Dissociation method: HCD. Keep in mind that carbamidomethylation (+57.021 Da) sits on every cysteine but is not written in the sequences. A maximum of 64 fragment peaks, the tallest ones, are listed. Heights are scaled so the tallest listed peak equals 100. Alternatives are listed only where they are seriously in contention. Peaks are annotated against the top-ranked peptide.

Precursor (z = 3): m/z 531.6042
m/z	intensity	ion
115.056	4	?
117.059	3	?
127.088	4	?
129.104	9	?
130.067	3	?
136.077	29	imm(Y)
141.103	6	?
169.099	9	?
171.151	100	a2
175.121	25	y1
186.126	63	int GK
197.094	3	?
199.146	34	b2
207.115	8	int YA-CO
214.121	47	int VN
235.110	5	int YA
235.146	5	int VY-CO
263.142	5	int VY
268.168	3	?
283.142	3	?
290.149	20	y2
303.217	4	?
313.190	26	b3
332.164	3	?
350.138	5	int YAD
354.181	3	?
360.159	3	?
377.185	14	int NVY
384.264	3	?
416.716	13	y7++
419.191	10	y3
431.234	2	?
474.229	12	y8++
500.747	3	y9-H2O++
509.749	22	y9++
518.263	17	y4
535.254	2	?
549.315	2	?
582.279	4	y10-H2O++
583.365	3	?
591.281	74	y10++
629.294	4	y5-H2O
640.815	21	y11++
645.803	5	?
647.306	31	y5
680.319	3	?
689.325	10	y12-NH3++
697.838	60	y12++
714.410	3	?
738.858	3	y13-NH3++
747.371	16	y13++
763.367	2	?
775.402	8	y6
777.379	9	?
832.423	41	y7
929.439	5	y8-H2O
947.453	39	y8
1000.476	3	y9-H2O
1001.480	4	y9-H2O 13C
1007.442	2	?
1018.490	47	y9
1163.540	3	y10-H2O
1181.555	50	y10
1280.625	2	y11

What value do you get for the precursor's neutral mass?
Evaluating 3 × (m/z − 1.00728) gives 1591.791 Da.

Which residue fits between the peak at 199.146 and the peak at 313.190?
That is a gap of 114.044, so it matches asparagine (N) (residue mass 114.043).

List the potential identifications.
VVNVYADGKEVEDR (prob. 99%)

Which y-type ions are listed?
y1, y2, y3, y4, y5, y6, y7, y8, y9, y10, y11, y12 and y13.

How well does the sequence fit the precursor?
A theoretical m/z of 531.6020 puts the error at +4.1 ppm.

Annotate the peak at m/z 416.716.
The peak at m/z 416.716 belongs to y7++, i.e. the last 7 residues (GKEVEDR), charge 2+.

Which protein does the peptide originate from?
Butyrophilin subfamily 3 member A1 (BTN3A1, O00481), residues 75 to 88; the same sequence is also encoded elsewhere (other genes: 2).